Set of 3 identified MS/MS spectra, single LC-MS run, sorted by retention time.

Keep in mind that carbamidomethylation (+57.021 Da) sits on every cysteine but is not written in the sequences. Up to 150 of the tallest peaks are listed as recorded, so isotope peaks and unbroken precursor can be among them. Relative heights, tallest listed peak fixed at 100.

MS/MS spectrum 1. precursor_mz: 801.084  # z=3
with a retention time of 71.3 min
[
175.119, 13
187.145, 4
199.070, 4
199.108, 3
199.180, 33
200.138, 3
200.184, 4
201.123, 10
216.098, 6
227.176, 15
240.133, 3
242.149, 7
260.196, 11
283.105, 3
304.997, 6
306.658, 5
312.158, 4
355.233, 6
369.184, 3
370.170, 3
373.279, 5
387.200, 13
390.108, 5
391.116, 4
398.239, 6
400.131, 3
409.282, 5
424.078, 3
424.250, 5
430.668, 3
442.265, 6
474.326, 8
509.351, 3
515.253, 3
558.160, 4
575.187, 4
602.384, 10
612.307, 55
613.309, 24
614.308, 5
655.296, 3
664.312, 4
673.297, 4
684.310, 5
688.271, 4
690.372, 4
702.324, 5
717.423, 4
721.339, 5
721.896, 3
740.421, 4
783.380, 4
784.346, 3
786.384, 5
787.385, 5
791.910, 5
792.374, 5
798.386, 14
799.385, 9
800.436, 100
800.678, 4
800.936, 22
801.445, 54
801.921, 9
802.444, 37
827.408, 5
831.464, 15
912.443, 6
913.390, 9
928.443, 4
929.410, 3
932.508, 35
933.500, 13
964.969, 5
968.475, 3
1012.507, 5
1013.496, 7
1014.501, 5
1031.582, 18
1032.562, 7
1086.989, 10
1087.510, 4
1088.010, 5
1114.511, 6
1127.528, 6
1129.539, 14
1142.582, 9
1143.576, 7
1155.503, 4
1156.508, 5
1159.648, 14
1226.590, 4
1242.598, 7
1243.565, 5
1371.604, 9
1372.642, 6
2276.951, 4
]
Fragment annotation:
y9	932.508
a2	199.180
y10	1031.582
b2	227.176
y8	831.464
b10	1129.539
y11	1159.648
y2	260.196
y6	602.384
y11-NH3	1142.582
y4	474.326
y11-NH3 isotope	1143.576
b11	1242.598
b4	442.265
b3	355.233
b4-H2O	424.250
int(NCD)	390.108
y3	373.279
b7	740.421
a2 isotope	200.184
y7	717.423
y3++	187.145
Best candidate: ILQSLGQNCDIQVTNDGATILK (near certain, 99%)
Elemental formula: C101H173N29O36S; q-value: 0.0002

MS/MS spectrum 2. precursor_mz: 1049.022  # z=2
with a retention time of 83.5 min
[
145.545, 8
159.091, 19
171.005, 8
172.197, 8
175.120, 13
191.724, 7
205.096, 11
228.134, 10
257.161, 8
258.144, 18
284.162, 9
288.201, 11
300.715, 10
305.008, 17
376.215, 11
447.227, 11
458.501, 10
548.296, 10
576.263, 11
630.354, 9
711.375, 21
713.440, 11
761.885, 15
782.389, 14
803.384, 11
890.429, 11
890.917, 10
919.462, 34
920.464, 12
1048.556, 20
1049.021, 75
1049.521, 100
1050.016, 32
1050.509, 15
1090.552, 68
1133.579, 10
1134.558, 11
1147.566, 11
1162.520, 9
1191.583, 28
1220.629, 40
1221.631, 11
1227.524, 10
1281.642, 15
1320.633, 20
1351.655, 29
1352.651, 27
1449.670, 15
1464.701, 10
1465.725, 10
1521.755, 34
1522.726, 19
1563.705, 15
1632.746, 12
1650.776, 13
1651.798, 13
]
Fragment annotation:
y11	1220.629
y8	919.462
y14	1521.755
y12	1351.655
y12 isotope	1352.651
y6	711.375
y2-NH3	258.144
y7	782.389
b15	1650.776
y8 isotope	920.464
b15-H2O	1632.746
b5	576.263
y16++	890.429
b2	205.096
y11 isotope	1221.631
y3	376.215
b4	447.227
y10	1133.579
y5	548.296
y2-H2O	257.161
Best candidate: FGIEEGLMSTIHAYTATQK (near certain, 99%)
Elemental formula: C93H145N23O30S; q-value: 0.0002

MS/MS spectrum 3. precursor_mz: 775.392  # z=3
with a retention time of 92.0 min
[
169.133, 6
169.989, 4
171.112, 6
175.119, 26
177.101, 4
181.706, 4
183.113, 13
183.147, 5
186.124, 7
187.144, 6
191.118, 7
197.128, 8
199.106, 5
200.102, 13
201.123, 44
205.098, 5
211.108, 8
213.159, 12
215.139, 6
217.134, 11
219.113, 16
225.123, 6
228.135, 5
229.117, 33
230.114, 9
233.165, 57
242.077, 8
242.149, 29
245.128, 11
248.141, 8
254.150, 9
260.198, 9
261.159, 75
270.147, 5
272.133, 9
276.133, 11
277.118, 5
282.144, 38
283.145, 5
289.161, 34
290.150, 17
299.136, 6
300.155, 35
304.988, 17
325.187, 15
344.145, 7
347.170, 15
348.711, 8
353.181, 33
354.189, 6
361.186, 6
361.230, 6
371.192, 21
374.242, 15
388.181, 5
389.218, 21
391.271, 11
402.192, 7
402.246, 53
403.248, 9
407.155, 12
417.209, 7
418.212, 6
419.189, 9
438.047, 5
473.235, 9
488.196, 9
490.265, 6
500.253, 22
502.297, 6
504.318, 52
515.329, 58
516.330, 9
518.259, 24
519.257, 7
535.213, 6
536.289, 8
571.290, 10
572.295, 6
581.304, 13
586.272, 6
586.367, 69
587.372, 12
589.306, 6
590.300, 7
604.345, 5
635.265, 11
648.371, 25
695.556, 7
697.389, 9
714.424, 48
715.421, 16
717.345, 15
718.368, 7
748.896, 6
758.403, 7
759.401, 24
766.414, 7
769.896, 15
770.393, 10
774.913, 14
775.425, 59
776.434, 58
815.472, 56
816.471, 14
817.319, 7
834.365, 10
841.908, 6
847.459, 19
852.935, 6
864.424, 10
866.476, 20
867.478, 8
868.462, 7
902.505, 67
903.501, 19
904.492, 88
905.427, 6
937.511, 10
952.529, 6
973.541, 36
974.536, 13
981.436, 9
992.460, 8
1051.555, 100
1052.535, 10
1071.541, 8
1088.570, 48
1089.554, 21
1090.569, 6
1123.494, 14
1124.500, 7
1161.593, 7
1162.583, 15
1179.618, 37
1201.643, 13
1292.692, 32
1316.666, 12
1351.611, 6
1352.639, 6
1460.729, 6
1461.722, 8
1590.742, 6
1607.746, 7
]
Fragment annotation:
y5	586.367
y8	902.505
y4	515.329
y7	815.472
y3	402.246
y6	714.424
y10	1088.570
a2	201.123
b3-H2O	282.144
y9	973.541
b3	300.155
y2	289.161
b2	229.117
b4-H2O	353.181
int(VAA)	242.149
y1	175.119
b5	518.259
b5-H2O	500.253
int(VAAF)	389.218
b4	371.192
y8 isotope	903.501
int(AAF)	290.150
int(AF)	219.113
int(FAQ)	347.170
precursor++	1162.583
y7 isotope	816.471
b11	1123.494
y11	1201.643
int(AQ)	200.102
y9 isotope	974.536
y12	1316.666
y5 isotope	587.372
int(FGSD)	407.155
int(QF)	276.133
b6-H2O	571.290
b8	864.424
int(TQ)	230.114
y3 isotope	403.248
y4 isotope	516.330
y2-NH3	272.133
y10-NH3	1071.541
y14 isotope	1461.722
int(QF-CO)	248.141
b2-H2O	211.108
b11 isotope	1124.500
int(AF-CO)	191.118
int(DLD)	344.145
int(AAFA)	361.186
b13	1351.611
b6-H2O isotope	572.295
y14	1460.729
a5	490.265
int(VA)	171.112
b3-H2O isotope	283.145
int(LN)	228.135
int(FG)	205.098
int(ASTQ)	388.181
int(FG-CO)	177.101
Best candidate: EVAAFAQFGSDLDASTQALLNR (near certain, 99%)
Elemental formula: C101H158N28O35; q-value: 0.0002

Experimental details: Proteolysis was carried out with trypsin. MS instrument: Q Exactive HF-X | fragmentation: HCD.